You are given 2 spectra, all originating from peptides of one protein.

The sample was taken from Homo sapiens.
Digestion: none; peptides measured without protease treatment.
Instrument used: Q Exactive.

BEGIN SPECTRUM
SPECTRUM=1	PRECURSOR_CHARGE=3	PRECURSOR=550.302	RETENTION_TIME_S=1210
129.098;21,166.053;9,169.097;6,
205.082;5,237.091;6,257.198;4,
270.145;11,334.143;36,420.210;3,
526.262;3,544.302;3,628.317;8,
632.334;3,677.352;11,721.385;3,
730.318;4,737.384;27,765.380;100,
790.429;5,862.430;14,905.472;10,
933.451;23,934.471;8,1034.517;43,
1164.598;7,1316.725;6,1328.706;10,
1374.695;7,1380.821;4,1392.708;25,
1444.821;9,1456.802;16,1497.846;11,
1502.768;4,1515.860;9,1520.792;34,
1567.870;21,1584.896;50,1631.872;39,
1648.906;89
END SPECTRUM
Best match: KKEVLNM(ox)LKESKAD (prob. 0.99)
What each peak is:
1648.906  parent
1520.792  y13
1392.708  y12
1456.802  y13-CH4SO
677.352  y6
1497.846  b13-H2O
1328.706  y12-CH4SO
1515.860  b13
1444.821  b12
1374.695  y12-H2O
1164.598  y10
1316.725  b11
790.429  y7
205.082  y2
1380.821  b12-CH4SO
257.198  b2
526.262  y9^2
632.334  y11^2
544.302  parent-H2O^3
420.210  y4

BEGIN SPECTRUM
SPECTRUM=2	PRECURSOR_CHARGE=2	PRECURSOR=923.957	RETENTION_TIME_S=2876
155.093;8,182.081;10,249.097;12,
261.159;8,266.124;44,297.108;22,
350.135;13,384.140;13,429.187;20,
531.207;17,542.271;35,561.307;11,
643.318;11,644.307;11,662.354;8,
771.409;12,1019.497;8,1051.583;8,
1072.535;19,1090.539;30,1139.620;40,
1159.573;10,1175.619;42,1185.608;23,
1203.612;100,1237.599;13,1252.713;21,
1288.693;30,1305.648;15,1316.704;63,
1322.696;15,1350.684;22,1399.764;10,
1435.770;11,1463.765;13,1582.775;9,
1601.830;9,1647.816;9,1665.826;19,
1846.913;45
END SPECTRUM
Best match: HQYITKM(ox)TAIIFSDY (prob. 0.99)
What each peak is:
1203.612  b10
1316.704  b11
266.124  b2
1175.619  a10
1139.620  b10-CH4SO
542.271  b4
1090.539  b9
1185.608  b10-H2O
297.108  y2
429.187  b3
1665.826  b14
531.207  y4
1305.648  y11
384.140  y3
350.135  int(FSD)
1463.765  b12
249.097  b2-NH3
771.409  b6
643.318  b5
1435.770  a12
1399.764  b12-CH4SO
182.081  y1
1601.830  b14-CH4SO
1647.816  b14-H2O
1019.497  b8
261.159  int(IF)

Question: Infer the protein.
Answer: Golgi apparatus protein 1 (GLG1, Q92896).

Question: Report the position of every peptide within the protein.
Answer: HQYITKMTAIIFSDY (217-231), KKEVLNMLKESKAD (1047-1060).

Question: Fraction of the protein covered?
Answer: The peptides cover 29 of the 1179 residues, i.e. 2%.